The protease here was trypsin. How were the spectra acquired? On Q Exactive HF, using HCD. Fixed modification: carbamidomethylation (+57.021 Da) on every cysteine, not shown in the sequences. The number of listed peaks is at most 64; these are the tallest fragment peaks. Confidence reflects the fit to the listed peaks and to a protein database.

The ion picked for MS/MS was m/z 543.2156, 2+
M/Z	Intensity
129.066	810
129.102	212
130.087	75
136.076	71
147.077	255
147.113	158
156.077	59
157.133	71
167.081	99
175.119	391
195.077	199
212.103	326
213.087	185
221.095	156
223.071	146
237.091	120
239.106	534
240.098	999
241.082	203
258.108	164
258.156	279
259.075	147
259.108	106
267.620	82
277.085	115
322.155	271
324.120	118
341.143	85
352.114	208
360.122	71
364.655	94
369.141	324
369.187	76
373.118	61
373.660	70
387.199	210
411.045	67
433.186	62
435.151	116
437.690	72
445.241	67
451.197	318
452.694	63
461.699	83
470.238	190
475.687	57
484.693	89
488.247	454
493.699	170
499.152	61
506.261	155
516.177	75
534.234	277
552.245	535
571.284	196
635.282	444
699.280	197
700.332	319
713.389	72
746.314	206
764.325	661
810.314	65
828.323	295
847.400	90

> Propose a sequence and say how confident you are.
#1 EQEM[Oxidation]TEM[Oxidation]R, 99%

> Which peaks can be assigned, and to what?
175.119 (y(1)), 240.098 (b(2)-H2O), 241.082 (b(2)-NH3), 258.108 (b(2)), 258.156 (y(2)-CH4SO), 267.620 (y(4)-H2O++), 322.155 (y(2)), 369.141 (b(3)-H2O), 387.199 (y(3)-CH4SO), 433.186 (y(3)-H2O), 451.197 (y(3)), 488.247 (y(4)-CH4SO), 516.177 (b(4)-H2O), 534.234 (y(4)-H2O), 552.245 (y(4)), 635.282 (y(5)-CH4SO), 699.280 (y(5)), 764.325 (y(6)-CH4SO), 810.314 (y(6)-H2O), 828.323 (y(6))

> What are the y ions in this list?
y1, y2, y3, y4, y5 and y6.

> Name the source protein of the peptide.
Lamin-B2 (LMNB2, Q03252), residues 357 to 364.